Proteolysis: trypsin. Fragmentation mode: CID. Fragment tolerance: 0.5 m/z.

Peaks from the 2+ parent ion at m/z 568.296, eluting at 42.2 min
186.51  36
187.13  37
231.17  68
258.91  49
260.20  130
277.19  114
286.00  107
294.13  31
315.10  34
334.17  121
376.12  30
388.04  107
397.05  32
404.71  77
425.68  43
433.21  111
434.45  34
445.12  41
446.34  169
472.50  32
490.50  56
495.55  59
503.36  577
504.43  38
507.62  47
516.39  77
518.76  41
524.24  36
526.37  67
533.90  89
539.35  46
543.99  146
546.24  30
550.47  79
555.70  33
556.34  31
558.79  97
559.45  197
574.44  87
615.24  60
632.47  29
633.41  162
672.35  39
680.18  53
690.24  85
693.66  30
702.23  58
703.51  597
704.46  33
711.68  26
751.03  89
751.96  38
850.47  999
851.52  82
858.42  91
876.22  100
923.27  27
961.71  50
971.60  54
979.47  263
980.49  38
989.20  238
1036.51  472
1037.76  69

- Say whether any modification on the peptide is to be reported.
  No reportable modification.

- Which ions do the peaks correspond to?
    260.20 y2 +LK
  446.34 y3 +W
  503.36 y4 +G
  574.44 y5 +A
  703.51 y6 +E
  850.47 y7 +F
  979.47 y8 +E
  1036.51 y9 +G
  286.00 b3 +VGE
  433.21 b4 +F
  633.41 b6 +EA
  690.24 b7 +G
  876.22 b8 +W
  556.34 y5-H2O
  615.24 b6-H2O
  672.35 b7-H2O
  858.42 b8-H2O
  971.60 b9-H2O
  559.45 parent-H2O(2+)
  504.43 y4 13C
  704.46 y6 13C
  851.52 y7 13C
  980.49 y8 13C

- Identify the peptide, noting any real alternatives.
  VGEFEAGWLK
Confidence in the match: 0.99
Competing matches: n/a

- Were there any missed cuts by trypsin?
  No site was missed.